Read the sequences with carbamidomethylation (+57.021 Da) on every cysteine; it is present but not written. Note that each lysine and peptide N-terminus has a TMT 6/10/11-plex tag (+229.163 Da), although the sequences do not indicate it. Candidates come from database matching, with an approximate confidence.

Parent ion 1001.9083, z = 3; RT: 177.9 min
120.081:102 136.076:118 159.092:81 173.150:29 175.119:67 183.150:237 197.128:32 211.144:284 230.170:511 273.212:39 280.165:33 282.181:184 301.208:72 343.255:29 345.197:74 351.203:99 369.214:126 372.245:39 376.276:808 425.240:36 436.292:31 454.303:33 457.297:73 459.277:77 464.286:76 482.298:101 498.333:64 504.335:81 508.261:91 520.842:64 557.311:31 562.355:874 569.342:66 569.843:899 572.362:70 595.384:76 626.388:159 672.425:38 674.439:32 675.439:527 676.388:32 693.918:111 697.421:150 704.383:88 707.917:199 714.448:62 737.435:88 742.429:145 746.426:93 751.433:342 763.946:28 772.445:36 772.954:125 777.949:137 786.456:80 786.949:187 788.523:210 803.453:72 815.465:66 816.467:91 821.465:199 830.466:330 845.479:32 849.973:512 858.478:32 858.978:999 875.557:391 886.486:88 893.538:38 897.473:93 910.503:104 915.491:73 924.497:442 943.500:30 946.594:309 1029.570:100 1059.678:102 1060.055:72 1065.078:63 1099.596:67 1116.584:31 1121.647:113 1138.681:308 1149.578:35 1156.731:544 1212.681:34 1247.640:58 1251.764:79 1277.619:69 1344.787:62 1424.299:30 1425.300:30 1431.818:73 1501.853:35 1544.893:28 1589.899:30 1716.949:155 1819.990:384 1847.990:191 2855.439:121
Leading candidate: AASVRPVLDIYSASGMPLASLLWK
Conf.: 99%
Also possible: none in contention
Mods: only the fixed ones
Matched intensity: 81%
Cleavages seen: 19 of 23
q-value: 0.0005
Species: Homo sapiens
Measured neutral mass: 3002.703 Da
Matched peaks: 136.08: imm Y, 159.09: imm W, 183.15: int. PL-28, 197.13: int. PV, 211.14: int. PL, 230.17: whole tag, 273.21: a1, 282.18: int. PLA, 301.21: b1, 369.21: int. PLAS, 372.25: b2, 376.28: y1, 425.24: int. PVLD, 459.28: b3, 482.30: int. PLASL, 562.36: y2, 569.84: b9^2, 595.38: int. PLASLL, 626.39: b10^2, 675.44: y3, 697.42: b5-17, 707.92: b11^2, 714.45: b5, 742.43: b12-18^2, 751.43: b12^2, 777.95: b13-18^2, 786.95: b13^2, 788.52: y4, 821.47: b14-18^2, 830.47: b14^2, 849.97: b15-18^2, 858.98: b15^2, 875.56: y5, 893.54: b7-17, 915.49: b16-18^2, 924.50: b16^2, 946.59: y6, 1029.57: b18^2, 1059.68: y7, 1065.08: b19^2, 1099.60: b20-18^2, 1121.65: b9-17, 1138.68: b9, 1156.73: y8, 1212.68: b22-18^2, 1251.76: b10, 1344.79: y10, 1431.82: y11, 1501.85: b12, 1589.90: y13, 1716.95: b15, 1819.99: a16, 1847.99: b16

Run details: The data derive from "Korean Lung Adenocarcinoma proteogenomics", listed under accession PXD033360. Origin (species): Homo sapiens. Recorded for this sample: material: lung tissue; clinical group: never-smoker lung adenocarcinoma without EGFR or ALK alteration; extract: tryptic peptides, high-pH reversed-phase fraction, global proteome; fraction: 7. Proteolytic enzyme: trypsin. MS instrument: Q Exactive | fragmentation: HCD.